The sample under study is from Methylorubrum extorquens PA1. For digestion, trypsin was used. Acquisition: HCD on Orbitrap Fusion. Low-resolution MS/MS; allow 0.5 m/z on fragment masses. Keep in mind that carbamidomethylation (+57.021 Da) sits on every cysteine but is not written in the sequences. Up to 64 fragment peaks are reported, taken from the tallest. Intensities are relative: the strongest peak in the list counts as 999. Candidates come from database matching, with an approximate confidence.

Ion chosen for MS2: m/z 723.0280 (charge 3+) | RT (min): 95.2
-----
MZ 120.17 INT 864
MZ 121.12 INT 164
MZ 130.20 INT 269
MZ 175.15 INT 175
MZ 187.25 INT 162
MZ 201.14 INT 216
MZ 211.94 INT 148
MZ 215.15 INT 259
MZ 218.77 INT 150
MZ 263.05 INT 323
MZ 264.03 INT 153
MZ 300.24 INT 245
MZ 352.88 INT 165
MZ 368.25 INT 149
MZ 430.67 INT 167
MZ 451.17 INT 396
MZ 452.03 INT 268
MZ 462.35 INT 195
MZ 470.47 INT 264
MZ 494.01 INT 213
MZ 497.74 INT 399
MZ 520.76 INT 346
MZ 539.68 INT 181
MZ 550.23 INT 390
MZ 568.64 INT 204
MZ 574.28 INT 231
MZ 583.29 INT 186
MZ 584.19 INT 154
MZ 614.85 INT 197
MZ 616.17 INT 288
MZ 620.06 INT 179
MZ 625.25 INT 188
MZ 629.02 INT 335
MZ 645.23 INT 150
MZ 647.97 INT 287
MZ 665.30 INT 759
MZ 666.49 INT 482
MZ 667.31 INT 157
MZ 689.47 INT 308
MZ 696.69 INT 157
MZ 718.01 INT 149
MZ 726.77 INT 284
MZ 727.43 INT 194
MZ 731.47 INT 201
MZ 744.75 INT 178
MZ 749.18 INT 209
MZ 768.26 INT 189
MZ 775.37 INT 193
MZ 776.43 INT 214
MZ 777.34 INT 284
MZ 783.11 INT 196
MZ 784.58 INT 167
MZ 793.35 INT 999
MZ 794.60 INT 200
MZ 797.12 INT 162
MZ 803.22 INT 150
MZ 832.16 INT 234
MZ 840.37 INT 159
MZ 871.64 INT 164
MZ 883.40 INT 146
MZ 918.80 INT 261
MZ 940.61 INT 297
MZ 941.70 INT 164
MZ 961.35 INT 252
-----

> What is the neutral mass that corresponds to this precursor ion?
That works out to 2166.062 Da: (m/z − 1.00728) × 3.

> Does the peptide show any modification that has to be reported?
No modifications to list.

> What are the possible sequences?
- LGELGISLSDNQFQDVFER - 99%

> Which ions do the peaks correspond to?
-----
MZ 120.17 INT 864 immonium F
MZ 121.12 INT 164 ?
MZ 130.20 INT 269 ?
MZ 175.15 INT 175 y1
MZ 187.25 INT 162 ?
MZ 201.14 INT 216 ?
MZ 211.94 INT 148 ?
MZ 215.15 INT 259 ?
MZ 218.77 INT 150 ?
MZ 263.05 INT 323 ?
MZ 264.03 INT 153 ?
MZ 300.24 INT 245 b3
MZ 352.88 INT 165 ?
MZ 368.25 INT 149 ?
MZ 430.67 INT 167 ?
MZ 451.17 INT 396 y3
MZ 452.03 INT 268 ?
MZ 462.35 INT 195 ?
MZ 470.47 INT 264 ?
MZ 494.01 INT 213 ?
MZ 497.74 INT 399 ?
MZ 520.76 INT 346 ?
MZ 539.68 INT 181 ?
MZ 550.23 INT 390 y4
MZ 568.64 INT 204 ?
MZ 574.28 INT 231 ?
MZ 583.29 INT 186 b6
MZ 584.19 INT 154 ?
MZ 614.85 INT 197 ?
MZ 616.17 INT 288 ?
MZ 620.06 INT 179 ?
MZ 625.25 INT 188 ?
MZ 629.02 INT 335 ?
MZ 645.23 INT 150 ?
MZ 647.97 INT 287 ?
MZ 665.30 INT 759 y5
MZ 666.49 INT 482 ?
MZ 667.31 INT 157 ?
MZ 689.47 INT 308 ?
MZ 696.69 INT 157 ?
MZ 718.01 INT 149 ?
MZ 726.77 INT 284 ?
MZ 727.43 INT 194 ?
MZ 731.47 INT 201 ?
MZ 744.75 INT 178 ?
MZ 749.18 INT 209 ?
MZ 768.26 INT 189 ?
MZ 775.37 INT 193 y6-H2O
MZ 776.43 INT 214 ?
MZ 777.34 INT 284 ?
MZ 783.11 INT 196 ?
MZ 784.58 INT 167 ?
MZ 793.35 INT 999 y6
MZ 794.60 INT 200 ?
MZ 797.12 INT 162 ?
MZ 803.22 INT 150 ?
MZ 832.16 INT 234 ?
MZ 840.37 INT 159 ?
MZ 871.64 INT 164 ?
MZ 883.40 INT 146 ?
MZ 918.80 INT 261 ?
MZ 940.61 INT 297 ?
MZ 941.70 INT 164 ?
MZ 961.35 INT 252 ?
-----

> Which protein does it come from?
2-isopropylmalate synthase (leuA, A0A2N9AQT8), residues 348 to 366.

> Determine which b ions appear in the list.
b3 and b6.

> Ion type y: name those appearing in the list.
y1, y3, y4, y5 and y6.